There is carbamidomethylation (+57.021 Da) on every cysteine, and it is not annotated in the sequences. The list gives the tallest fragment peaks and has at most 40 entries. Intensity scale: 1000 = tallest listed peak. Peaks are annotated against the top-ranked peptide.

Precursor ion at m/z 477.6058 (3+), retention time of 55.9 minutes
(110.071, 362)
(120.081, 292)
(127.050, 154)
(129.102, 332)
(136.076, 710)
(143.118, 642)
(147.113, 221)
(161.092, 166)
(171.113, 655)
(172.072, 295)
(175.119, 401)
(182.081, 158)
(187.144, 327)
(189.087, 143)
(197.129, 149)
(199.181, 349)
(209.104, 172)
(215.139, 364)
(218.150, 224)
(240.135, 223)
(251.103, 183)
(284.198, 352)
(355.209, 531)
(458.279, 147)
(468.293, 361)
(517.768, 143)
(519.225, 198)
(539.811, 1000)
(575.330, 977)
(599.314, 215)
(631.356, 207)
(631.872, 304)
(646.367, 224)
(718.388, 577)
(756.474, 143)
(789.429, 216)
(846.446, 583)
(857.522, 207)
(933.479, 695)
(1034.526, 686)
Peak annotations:
mz,ion
147.113,y1
218.150,y2
355.209,y3
468.293,y4
631.356,y5
718.388,y6
789.429,y7
846.446,y8
933.479,y9
1034.526,y10
517.768,y10(2+)
171.113,b2
284.198,b3
129.102,y1-18
143.118,a2
161.092,int(TS-28)
187.144,int(IT-28)
189.087,int(TS)
197.129,int(IT-18)
209.104,int(HA)
215.139,int(IT)
251.103,int(SY)
110.071,H immonium
136.076,Y immonium
Top candidate: IGIITSGASYLHAK
Estimated confidence: 99%
Precursor error: +1.9 ppm; Explained intensity: 63%; Backbone bonds with an ion: 12 of 13; Observed mass: 1429.796 Da

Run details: The enzyme used for digestion was trypsin. These are HCD spectra acquired on Orbitrap Exploris 480.